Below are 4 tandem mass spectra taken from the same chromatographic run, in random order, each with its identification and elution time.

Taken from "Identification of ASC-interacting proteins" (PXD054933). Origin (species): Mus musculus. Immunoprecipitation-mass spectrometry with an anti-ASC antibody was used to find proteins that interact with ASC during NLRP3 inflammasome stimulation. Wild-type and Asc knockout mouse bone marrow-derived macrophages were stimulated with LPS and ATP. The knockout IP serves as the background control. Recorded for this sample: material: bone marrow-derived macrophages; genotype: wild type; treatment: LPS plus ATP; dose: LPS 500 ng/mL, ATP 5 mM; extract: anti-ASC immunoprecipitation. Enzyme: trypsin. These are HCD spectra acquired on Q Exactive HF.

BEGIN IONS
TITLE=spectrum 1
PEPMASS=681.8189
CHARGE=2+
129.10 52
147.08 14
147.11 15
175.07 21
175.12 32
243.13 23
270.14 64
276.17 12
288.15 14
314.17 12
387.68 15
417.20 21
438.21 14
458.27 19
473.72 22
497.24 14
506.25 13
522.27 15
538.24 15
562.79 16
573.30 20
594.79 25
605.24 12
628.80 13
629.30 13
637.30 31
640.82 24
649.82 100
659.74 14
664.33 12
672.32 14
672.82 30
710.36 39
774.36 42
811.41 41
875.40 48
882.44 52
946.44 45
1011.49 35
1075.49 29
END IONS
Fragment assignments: 147.08: a2+, 175.07: b2+, 175.12: y1+, 243.13: int. LE, 270.14: b3-H2O+, 276.17: y2+, 288.15: b3+, 314.17: int. LEA, 387.68: y6++, 417.20: b4+, 438.21: y7++, 458.27: y4-CH4SO+, 473.72: y8++, 506.25: y9-CH4SO++, 522.27: y4+, 538.24: y9++, 562.79: y10-CH4SO++, 573.30: y5-CH4SO+, 594.79: y10++, 629.30: y11-H2O++, 637.30: y5+, 649.82: precursor-CH4SO++, 672.82: precursor-H2O++, 710.36: y6-CH4SO+, 774.36: y6+, 811.41: y7-CH4SO+, 875.40: y7+, 882.44: y8-CH4SO+, 946.44: y8+, 1011.49: y9-CH4SO+, 1075.49: y9+
ID: SSLEATHDM[+15.9949]VTR, almost certain, 99%
RT (min): 9.2

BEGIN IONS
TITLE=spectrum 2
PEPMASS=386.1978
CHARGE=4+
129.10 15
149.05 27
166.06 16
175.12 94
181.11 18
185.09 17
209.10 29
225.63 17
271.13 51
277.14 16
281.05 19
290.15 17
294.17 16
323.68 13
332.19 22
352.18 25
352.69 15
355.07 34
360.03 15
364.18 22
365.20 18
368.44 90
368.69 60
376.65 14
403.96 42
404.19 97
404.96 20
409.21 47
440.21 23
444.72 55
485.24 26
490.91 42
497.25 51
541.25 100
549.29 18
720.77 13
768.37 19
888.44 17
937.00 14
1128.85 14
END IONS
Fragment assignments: 175.12: y1+, 181.11: a2+, 185.09: int. PS, 209.10: b2+, 271.13: y4++, 290.15: y2+, 294.17: int. HR, 323.68: b6++, 365.20: b3+, 368.44: y12++++, 368.69: y12++++ M+1, 404.19: y3+, 440.21: y7-NH3++, 444.72: b8++, 490.91: y12+++, 497.25: y8++, 541.25: y4+, 549.29: b5+, 768.37: y6+, 888.44: b8+
ID: AHRPSPQNLHNDR, almost certain, 99%
RT (min): 7.0

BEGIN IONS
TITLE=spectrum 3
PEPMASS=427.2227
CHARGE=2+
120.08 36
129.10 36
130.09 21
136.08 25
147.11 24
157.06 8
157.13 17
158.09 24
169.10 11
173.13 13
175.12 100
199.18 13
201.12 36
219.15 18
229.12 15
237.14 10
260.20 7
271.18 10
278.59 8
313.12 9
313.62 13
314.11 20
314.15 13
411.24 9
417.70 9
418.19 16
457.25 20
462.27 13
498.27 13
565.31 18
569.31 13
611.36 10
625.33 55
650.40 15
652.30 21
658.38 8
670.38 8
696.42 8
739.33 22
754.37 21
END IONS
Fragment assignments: 136.08: Y immonium, 158.09: y1-NH3+, 175.12: y1+, 201.12: a2+, 229.12: b2+, 271.18: y2-NH3+, 462.27: y4+, 625.33: y5+, 754.37: y6+
ID: VEYSSIR, highly likely, 95%
RT (min): 11.4

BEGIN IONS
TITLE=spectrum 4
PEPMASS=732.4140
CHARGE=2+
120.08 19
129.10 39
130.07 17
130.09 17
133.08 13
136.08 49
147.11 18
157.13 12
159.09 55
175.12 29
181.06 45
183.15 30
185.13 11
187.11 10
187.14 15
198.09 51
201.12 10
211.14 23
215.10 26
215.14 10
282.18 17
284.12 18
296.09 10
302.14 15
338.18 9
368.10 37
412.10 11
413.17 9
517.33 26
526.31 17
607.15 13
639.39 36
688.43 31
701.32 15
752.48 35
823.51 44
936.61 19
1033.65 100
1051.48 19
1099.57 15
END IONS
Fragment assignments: 175.12: y1+, 187.11: a2+, 215.10: b2+, 282.18: int. PLA, 284.12: b3-H2O+, 302.14: b3+, 413.17: b4-H2O+, 517.33: y9++, 526.31: y4+, 639.39: y5+, 752.48: y6+, 823.51: y7+, 936.61: y8+, 1033.65: y9+
ID: VDSEPLAILTLHR, almost certain, 99%
RT (min): 22.7